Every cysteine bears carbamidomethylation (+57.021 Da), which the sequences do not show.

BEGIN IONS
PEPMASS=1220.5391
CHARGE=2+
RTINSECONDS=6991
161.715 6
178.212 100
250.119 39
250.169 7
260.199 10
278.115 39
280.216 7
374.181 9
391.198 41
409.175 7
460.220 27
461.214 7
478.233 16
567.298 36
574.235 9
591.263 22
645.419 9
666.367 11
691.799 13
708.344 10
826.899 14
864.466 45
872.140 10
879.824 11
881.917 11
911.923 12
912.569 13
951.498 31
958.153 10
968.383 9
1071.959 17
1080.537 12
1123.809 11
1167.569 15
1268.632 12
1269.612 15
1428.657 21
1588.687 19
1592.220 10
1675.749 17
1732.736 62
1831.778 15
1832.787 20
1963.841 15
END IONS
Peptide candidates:
  NYLSMVGSCCTSESPTVCFLK: 99%
Elemental formula: C102H162N26O35S4; Error: +2.4 ppm; Protein match: Vitamin D-binding protein (GC, F6WR51); Measured neutral mass: 2439.064 Da; Order not shown by the fragments: N1-Y2, M5-V6, G7-S8, P15-T16, C18-F19, L20-K21
Peaks accounted for: 250.119 a2, 260.199 y2, 278.115 b2, 391.198 b3, 460.220 b4-H2O, 478.233 b4, 567.298 y4, 591.263 b5-H2O, 666.367 y5, 708.344 b6, 864.466 y7, 951.498 y8, 1080.537 y9, 1167.569 y10, 1268.632 y11, 1428.657 y12, 1588.687 y13, 1732.736 y15

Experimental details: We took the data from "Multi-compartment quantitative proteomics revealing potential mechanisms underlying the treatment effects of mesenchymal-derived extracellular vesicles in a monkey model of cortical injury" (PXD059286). The sample analysed here came from Macaca mulatta. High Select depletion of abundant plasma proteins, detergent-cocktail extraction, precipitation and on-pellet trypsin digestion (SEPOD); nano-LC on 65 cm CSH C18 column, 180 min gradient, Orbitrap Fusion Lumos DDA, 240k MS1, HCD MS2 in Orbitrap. Conditions of this sample: material: depleted plasma; health: cortical injury of primary motor cortex; time: 14 days after injury (before second infusion). Enzyme used for proteolysis: trypsin. Run on Orbitrap Fusion Lumos, fragmented with HCD.